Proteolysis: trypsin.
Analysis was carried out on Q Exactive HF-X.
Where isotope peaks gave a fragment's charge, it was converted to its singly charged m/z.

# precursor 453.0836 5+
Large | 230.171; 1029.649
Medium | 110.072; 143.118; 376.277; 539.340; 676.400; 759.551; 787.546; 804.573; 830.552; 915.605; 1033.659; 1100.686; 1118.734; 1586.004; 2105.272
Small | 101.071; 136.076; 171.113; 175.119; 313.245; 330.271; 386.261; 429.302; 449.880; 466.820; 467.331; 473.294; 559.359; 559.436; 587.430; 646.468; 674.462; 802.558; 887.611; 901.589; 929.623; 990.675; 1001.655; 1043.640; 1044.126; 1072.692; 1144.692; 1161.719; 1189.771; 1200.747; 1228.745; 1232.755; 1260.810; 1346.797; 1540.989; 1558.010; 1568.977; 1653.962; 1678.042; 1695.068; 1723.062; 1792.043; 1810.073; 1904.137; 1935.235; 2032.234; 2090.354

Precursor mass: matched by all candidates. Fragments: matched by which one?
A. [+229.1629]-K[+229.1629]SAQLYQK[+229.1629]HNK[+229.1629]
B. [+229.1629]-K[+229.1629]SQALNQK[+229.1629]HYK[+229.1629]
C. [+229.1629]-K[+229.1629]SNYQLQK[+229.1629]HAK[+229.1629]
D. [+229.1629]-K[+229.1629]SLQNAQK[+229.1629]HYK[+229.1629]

Candidate D. Matched b and y ions: 3 for A, 11 for B, 4 for C and 16 for D.

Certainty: 0.99
Explained peaks:
101.071  immonium Q
110.072  immonium H
136.076  immonium Y
230.171  whole tag
376.277  y(1)
539.340  y(2)
559.436  a(1)
587.430  b(1)
646.468  a(2)
674.462  b(2)
676.400  y(3)
759.551  a(3)
787.546  b(3)
887.611  a(4)
915.605  b(4)
1001.655  a(5)
1029.649  b(5)
1033.659  y(4)
1072.692  a(6)
1100.686  b(6)
1144.692  y(5)-17
1161.719  y(5)
1200.747  a(7)
1228.745  b(7)
1232.755  y(6)
1346.797  y(7)
1558.010  a(8)
1568.977  b(8)-17
1586.004  b(8)
1695.068  a(9)
1723.062  b(9)